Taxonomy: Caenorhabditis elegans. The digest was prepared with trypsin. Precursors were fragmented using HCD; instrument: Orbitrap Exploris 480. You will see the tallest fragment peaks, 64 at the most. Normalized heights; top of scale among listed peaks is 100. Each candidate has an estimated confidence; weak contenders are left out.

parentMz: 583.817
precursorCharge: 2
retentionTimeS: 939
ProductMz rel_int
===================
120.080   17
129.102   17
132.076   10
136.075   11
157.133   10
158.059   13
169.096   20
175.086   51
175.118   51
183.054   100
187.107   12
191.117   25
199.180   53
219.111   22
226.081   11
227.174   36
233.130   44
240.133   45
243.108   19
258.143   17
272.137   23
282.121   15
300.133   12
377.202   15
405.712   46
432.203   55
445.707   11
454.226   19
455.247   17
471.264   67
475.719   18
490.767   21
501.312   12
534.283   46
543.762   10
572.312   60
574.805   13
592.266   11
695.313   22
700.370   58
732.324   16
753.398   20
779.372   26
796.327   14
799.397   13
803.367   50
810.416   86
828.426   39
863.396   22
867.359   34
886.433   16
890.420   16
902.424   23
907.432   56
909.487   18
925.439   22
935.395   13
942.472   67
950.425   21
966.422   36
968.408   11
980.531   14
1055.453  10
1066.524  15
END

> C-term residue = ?
R (arginine).

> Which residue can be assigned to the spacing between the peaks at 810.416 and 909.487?
The two peaks differ by 99.071; this matches valine (V), residue mass 99.068.

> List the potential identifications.
* VSAVGHDNVIR - 99%

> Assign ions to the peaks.
169.10 b2-H2O, 175.12 y1, 187.11 b2, 240.13 b3-H2O, 258.14 b3, 377.20 y6(2+), 405.71 y7(2+), 455.25 y8(2+), 490.77 y9(2+), 501.31 y4, 534.28 y10(2+), 574.81 parent-H2O(2+), 753.40 y6, 810.42 y7, 909.49 y8, 980.53 y9

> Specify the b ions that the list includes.
b2 and b3.